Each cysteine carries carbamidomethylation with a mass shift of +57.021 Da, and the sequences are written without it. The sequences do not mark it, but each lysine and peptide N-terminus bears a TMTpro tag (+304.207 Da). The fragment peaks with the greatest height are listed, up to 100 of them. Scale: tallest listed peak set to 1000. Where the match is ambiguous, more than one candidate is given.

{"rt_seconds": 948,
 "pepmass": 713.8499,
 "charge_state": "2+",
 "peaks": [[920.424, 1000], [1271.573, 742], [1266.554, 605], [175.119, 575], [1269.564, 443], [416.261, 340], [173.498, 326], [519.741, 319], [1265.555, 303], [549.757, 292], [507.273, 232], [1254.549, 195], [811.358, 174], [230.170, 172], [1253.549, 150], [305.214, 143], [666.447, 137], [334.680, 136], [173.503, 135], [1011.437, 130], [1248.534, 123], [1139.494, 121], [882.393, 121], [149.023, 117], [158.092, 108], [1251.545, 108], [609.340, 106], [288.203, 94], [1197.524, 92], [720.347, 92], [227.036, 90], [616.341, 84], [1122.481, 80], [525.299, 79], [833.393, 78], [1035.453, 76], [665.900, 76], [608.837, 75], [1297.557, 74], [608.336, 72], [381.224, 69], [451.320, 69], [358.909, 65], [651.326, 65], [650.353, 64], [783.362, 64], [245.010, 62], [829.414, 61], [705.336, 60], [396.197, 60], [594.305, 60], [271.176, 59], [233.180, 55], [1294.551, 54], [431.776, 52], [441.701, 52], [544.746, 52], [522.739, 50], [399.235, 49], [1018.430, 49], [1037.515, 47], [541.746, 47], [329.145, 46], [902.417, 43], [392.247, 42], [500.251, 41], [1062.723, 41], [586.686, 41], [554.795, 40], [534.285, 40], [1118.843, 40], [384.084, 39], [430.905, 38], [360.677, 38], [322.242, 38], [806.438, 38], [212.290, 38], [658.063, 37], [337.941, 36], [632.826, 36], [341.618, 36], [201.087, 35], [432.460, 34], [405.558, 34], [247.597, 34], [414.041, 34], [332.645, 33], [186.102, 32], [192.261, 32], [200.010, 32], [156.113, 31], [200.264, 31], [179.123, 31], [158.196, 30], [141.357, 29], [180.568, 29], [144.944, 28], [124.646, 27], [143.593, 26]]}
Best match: SDSGCAEQLR 0.99
Modifications: only the fixed ones
Elemental formula: C50[13C]7H96N16[15N]2O22S
Calculated monoisotopic mass: 1425.6843 Da
Mass error: +0.7 ppm
Bond coverage: 9 of 9
Precursor neutral mass: 1425.685 Da
Residues the ladder does not order: none
Interpreted peaks:
- 920.424: y8+
- 175.119: y1+
- 416.261: y3+
- 507.273: b2+
- 811.358: b5+
- 305.214: tag ion
- 1011.437: b7+
- 1139.494: b8+
- 882.393: b6+
- 158.092: y1-NH3+
- 288.203: y2+
- 616.341: y5+
- 833.393: y7+
- 1035.453: y9+
- 651.326: b4+
- 783.362: a5+
- 705.336: parent-NH3++
- 594.305: b3+
- 271.176: y2-NH3+
- 399.235: y3-NH3+
- 1018.430: y9-NH3+
- 329.145: int(AEQ)
- 902.417: y8-H2O+
- 392.247: b1+

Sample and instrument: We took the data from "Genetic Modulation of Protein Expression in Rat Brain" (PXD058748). The sample was prepared from Rattus norvegicus. Conditions of this sample: material: whole brain. Proteins were subjected to digestion with trypsin. Acquired on Orbitrap Fusion with HCD.